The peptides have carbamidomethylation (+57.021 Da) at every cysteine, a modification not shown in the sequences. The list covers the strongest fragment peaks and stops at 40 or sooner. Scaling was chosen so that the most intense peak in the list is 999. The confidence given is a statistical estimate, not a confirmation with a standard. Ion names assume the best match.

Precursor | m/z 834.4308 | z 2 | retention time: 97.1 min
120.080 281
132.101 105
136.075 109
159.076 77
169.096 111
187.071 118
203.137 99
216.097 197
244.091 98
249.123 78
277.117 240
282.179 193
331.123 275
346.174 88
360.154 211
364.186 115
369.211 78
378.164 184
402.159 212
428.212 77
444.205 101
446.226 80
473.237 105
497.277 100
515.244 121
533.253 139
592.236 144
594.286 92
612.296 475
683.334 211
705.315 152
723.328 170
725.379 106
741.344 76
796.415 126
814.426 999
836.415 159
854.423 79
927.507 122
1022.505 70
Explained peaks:
m/z 132.101: y_1 +L
m/z 203.137: y_2 +A
m/z 446.226: y_4 +QD
m/z 533.253: y_5 +S
m/z 814.426: y_8 +PAL
m/z 927.507: y_9 +L
m/z 277.117: b_2 +FE
m/z 378.164: b_3 +T
m/z 741.344: b_6 +LSY
m/z 854.423: b_7 +L
m/z 1022.505: b_9 +PA
m/z 428.212: y_4-H2O
m/z 515.244: y_5-H2O
m/z 796.415: y_8-H2O
m/z 360.154: b_3-H2O
m/z 473.237: b_4-H2O
m/z 723.328: b_6-H2O
m/z 836.415: b_7-H2O
m/z 249.123: a_2
m/z 159.076: int DA-CO
m/z 169.096: int PA
m/z 187.071: int DA
m/z 216.097: int SQ
m/z 244.091: int QD
m/z 282.179: int LPA
m/z 331.123: int SQD
m/z 346.174: int LSY-H2O
m/z 364.186: int LSY
m/z 369.211: int PALS
m/z 402.159: int SQDA
m/z 444.205: int LSQD
m/z 612.296: int PALSQD
m/z 120.080: F immonium
m/z 136.075: Y immonium
Peptide call: FETLSYLPALSQDAL (confidence 99%)
Mods: none
Theoretical neutral mass: 1666.8454 Da
Precursor error: +1.0 ppm
Explained intensity: 88%
Cleavage: one end was not made by the enzyme
Residues whose order the peaks leave open: F1-E2, L4-Y6, P8-A9, Q12-D13

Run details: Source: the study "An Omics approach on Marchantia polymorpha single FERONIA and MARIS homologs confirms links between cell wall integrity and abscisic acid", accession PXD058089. The sample was prepared from Marchantia polymorpha. Conditions of this sample: run type: fraction series; material: thallus with rhizoids; pooled conditions: Tak-1, Tak-2, Mpfer-1, Mpmri-1; extract: strong cation exchange fractionation; fraction: SCX fraction 5. Digestion: trypsin. The instrument was Q Exactive Plus, and the fragmentation method was HCD.